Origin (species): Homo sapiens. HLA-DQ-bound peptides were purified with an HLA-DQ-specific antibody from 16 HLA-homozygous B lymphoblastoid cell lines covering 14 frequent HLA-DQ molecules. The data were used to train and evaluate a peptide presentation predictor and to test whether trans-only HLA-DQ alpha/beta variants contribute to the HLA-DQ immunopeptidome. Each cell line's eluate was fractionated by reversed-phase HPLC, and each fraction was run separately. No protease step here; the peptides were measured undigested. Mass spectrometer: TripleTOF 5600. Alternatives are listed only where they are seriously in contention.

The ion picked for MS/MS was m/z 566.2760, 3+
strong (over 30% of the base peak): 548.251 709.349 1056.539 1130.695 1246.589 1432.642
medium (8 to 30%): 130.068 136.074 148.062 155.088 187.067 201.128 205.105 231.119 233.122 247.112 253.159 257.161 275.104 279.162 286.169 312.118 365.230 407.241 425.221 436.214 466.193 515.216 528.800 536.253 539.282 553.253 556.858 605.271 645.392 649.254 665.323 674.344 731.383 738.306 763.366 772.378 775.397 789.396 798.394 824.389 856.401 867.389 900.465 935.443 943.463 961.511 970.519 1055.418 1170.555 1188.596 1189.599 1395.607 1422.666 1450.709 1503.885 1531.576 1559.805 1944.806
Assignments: 148.062 y(1) +E; 798.394 b(7); 961.511 b(8) +Y; 1189.599 b(10) +LD; 1246.589 b(11) +G; 674.344 b(12) 2+ +T; 1450.709 b(13) +C; 775.397 b(14) 2+ +V; 312.118 b(3)-H2O; 553.253 b(5)-H2O; 709.349 b(6)-H2O; 943.463 b(8)-H2O; 1056.539 b(9)-H2O; 528.800 b(9)-H2O 2+; 665.323 b(12)-H2O 2+; 1432.642 b(13)-H2O; 136.074 imm. Y
Top candidate: EAEQLRAYLDGTCVE, probability 0.90
PTMs: none
Molecular formula: C71H113N19O27S
Calculated mass: 1695.7774 Da
Bonds covered: 7 of 14
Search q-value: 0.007
Protein match: HLA class I histocompatibility antigen, A alpha chain (HLA-A, P04439)